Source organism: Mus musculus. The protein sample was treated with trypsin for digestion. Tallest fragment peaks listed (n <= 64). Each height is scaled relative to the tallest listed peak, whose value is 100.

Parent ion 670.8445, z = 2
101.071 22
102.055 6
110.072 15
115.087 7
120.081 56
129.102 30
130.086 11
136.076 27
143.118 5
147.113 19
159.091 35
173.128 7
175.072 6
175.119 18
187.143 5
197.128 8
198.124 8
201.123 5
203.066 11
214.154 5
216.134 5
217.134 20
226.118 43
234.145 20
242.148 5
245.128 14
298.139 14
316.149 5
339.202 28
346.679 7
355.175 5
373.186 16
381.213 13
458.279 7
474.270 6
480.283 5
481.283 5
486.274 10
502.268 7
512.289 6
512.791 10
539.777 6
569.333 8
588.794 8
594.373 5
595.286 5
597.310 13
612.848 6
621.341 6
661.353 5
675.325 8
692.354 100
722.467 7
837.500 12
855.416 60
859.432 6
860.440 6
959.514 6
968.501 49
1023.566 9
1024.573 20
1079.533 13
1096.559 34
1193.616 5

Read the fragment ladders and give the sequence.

The precursor ion (m/z 670.8445, charge 2+) has a neutral mass of 1339.674 Da.

y series, C-terminal residue first, counted from water plus a proton (19.018):
y1 175.119: +156.101 = R
y? 692.354: +517.235 = an unread stretch
y? 855.416: +163.062 = Y
y? 968.501: +113.085 = L/I
y? 1096.559: +128.058 = Q
y? 1193.616: +97.057 = P
Step from the last y ion to MH+: 147.07 = F

b ions: N-terminus first, starting mass one proton (1.007):
b2 245.128: +244.121 = a gap that could be F + P, or L/I + M
b3 373.186: +128.058 = Q
b4 486.274: +113.088 = L/I

Partial sequence: FPQLY[517.235]R. Leu and Ile weigh the same, so both are written L.

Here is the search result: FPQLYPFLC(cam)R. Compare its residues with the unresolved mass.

517.235 Da is PFLC(cam), whose residues add up to 517.236.
Whole peptide: calculated 1339.675 Da, measured 1339.674.

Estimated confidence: confident
Ions assigned: 101.071 = imm Q, 120.081 = imm F, 136.076 = imm Y, 175.119 = y1, 198.124 = PQ-CO internal, 214.154 = QL-CO internal, 217.134 = a2, 226.118 = PQ internal, 242.148 = QL internal, 245.128 = b2, 339.202 = PQL internal, 346.679 = y5^2, 355.175 = b3-H2O, 373.186 = b3, 458.279 = a4, 486.274 = b4, 502.268 = PQLY internal, 588.794 = y9-NH3^2, 597.310 = y9^2, 675.325 = y5-NH3, 692.354 = y5, 855.416 = y6, 968.501 = y7, 1079.533 = y8-NH3, 1096.559 = y8, 1193.616 = y9